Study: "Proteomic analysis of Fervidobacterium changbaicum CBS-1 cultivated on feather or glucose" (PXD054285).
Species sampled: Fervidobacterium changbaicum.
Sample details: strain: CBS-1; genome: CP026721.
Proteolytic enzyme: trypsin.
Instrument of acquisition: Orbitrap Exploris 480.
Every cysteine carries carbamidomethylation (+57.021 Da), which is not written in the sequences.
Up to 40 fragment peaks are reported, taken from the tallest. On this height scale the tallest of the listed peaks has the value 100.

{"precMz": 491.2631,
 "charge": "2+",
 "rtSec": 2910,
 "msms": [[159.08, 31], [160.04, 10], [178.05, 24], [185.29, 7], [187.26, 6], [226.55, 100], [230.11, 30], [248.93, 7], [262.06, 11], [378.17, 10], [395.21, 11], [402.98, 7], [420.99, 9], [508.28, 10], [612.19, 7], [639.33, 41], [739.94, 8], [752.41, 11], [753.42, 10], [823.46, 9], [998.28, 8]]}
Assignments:
395.21: y3
508.28: y4
639.33: y5
752.41: y6
823.46: y7
159.08: b2
230.11: b3
378.17: y3-NH3
Possible identities:
- TGAIMLYGR - 0.99
Molecular formula: C43H72N12O12S
Calculated monoisotopic mass: 980.5113 Da
Source protein: DUF5666 domain-containing protein (CBS1_07550, A0ABX5QT40)
Location: 411-419
Protein's organism: Fervidobacterium changbaicum
Observed mass: 980.512 Da
Order taken from the database: T1-G2, Y7-R9